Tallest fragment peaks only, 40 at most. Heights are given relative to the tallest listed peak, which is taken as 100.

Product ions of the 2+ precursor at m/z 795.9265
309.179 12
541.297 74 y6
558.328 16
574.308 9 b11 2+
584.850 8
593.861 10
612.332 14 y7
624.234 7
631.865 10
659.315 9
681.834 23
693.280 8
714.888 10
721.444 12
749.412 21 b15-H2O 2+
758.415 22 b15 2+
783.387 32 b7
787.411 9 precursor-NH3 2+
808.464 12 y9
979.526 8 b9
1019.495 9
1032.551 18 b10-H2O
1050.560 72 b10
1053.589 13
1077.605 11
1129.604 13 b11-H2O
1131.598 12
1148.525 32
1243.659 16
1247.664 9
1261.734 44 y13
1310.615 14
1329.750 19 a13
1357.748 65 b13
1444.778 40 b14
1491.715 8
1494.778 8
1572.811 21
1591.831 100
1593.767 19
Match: EEAPSLRPVAPPISAG
Conf.: 0.99
Elemental formula: C70H115N19O23
Bond coverage: 8 of 15
Precursor neutral mass: 1589.838 Da
Termini: one end was not made by the enzyme

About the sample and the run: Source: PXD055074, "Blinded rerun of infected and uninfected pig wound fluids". The origin of the sample is Sus scrofa domesticus. Wound fluid from dressings; 500 µg protein in 6 M urea/RapiGest, 30 kDa filtrate kept as peptidome, C18 spin column cleanup; Evosep One, 15 cm C18, 30 samples/day, timsTOF HT DDA-PASEF. Peptides were generated by digestion with trypsin. The mass spectrometer used for acquisition was timsTOF HT.